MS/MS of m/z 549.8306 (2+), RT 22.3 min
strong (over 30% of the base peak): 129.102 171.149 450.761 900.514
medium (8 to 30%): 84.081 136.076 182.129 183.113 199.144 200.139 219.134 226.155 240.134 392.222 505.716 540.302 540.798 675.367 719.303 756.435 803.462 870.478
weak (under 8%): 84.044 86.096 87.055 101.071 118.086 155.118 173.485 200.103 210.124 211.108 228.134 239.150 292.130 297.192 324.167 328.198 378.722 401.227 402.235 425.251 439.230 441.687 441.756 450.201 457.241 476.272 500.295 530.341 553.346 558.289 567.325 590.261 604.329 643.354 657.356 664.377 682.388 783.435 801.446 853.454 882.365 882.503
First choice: VVPKAQKETV (prob. 99%)
Chemical formula: C49H87N13O15
Calculated monoisotopic mass: 1097.6445 Da
Precursor error: +2.0 ppm
Matched intensity: 59%
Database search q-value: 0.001
Neutral mass: 1097.647 Da
Fragment assignments: y1 118.086, y2 219.134, y4 476.272, y5 604.329, y6 675.367, y7 803.462, y7^2 402.235, y8 900.514, y8^2 450.761, y9^2 500.295, b2 199.144, y6-H2O 657.356, y8-H2O 882.503, y8-H2O^2 441.756, a2 171.149, int AQ 200.103, int KA 200.139, int PK 226.155, int PKA 297.192, int KAQ 328.198, int PKAQ 425.251, int AQKE 457.241, int PKAQK 553.346, int PKAQKE 682.388, immonium E-H2O 84.044, immonium K-NH3 84.081, immonium Q 101.071
Probable co-eluting peptide: QVNPERKNL/2 at m/z 549.31, with b2 228.134, b4 439.230, y4 530.341, y6 756.435, y7 870.478

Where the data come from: The sample under study is from Homo sapiens. Sample details: run type: fraction series; strain: SK-N-MC expressing HLA-A*02:01; material: cells; health: Ewing sarcoma; treatment: interferon gamma; dose: 100 IU/mL; time: 24 h; extract: HLA class I peptides (bb7.2 immunoprecipitation); fraction: 9. The experiment did not involve protease digestion of the sample. Instrument: Orbitrap Fusion; fragmentation: HCD.